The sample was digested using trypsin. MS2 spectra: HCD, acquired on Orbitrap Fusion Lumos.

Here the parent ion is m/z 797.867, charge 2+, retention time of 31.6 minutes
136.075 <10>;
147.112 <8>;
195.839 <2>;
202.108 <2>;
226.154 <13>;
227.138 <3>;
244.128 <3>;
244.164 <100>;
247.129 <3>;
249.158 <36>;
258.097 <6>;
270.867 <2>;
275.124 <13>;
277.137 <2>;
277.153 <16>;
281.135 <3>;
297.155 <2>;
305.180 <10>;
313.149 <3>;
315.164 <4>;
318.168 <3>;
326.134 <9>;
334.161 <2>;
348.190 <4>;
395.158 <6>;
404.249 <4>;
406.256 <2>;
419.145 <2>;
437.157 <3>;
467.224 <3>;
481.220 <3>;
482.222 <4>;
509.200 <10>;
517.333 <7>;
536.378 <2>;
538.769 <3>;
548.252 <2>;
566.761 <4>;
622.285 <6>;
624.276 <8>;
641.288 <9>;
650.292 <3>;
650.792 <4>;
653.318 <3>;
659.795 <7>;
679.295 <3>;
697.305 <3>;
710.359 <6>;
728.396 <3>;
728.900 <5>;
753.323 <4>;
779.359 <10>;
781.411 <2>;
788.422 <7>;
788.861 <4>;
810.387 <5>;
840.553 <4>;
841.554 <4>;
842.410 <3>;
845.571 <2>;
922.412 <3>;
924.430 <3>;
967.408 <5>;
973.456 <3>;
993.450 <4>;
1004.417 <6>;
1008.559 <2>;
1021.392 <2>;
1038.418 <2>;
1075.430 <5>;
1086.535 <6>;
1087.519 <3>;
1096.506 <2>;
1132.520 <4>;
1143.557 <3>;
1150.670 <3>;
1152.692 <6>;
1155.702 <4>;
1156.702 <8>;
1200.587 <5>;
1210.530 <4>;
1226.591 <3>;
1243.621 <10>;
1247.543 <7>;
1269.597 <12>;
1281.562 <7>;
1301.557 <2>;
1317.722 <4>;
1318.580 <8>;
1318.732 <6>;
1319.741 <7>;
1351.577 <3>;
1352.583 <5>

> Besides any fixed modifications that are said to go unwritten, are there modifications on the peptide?
Yes, it has trioxidation on C12.

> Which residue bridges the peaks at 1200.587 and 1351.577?
The gap comes to 150.990. The residue that fits is cysteine (C) with trioxidation, residue mass 150.994.

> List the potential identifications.
YIADKHNMLGGC(triox)PK
How sure: fairly high

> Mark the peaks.
136.075 immonium Y, 147.112 y1, 226.154 y2-H2O, 227.138 y2-NH3, 244.128 internal-DK, 244.164 y2, 249.158 a2, 277.153 b2, 315.164 internal-ADK, 348.190 b3, 395.158 y3, 509.200 y5, 566.761 y10^2, 622.285 y6, 624.276 y11^2, 650.792 y12-H2O^2, 659.795 y12^2, 710.359 b6-H2O, 753.323 y7, 788.861 p-H2O^2, 842.410 b7, 973.456 b8, 1004.417 y9, 1086.535 b9, 1132.520 y10, 1143.557 b10, 1200.587 b11, 1247.543 y11, 1301.557 y12-NH3, 1318.580 y12, 1351.577 b12

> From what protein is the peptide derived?
Glutathione S-transferase class-mu 26 kDa isozyme (P08515, Schistosoma japonicum), residues 74 to 87.